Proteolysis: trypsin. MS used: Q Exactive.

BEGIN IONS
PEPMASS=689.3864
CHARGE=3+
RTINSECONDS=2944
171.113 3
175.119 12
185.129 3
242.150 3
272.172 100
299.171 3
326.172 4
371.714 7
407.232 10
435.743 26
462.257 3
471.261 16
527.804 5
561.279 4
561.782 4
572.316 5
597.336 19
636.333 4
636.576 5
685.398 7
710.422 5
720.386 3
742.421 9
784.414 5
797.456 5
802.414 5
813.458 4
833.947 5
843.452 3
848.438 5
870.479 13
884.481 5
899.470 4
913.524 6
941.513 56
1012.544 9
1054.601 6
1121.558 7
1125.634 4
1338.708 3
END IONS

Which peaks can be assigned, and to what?
272.172 → y2
941.513 → b11
435.743 → b10++
597.336 → y5
471.261 → b11++
870.479 → b10
175.119 → y1
407.232 → b9++
1012.544 → y10
742.421 → b8
685.398 → b7
371.714 → b8++
1054.601 → b12
913.524 → a11
572.316 → b6
884.481 → y8
527.804 → b12++
797.456 → y7
710.422 → y6
813.458 → b9
326.172 → int PLD
1125.634 → b13
171.113 → int LG
299.171 → y5++
242.150 → int ALG
1338.708 → b16-H2O
185.129 → int AL
462.257 → b11-H2O++

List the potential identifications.
1. RASVSALGAGALAGSSLPLDPR (prob. 0.99)

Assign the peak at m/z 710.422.
What appears at m/z 710.422 is y6, namely the last 6 residues (LPLDPR), charge 1+.

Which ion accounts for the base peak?
m/z 272.172, ion y2, the last 2 residues (PR), charge 1+.

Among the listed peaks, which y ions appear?
y1, y2, y5, y6, y7, y8 and y10.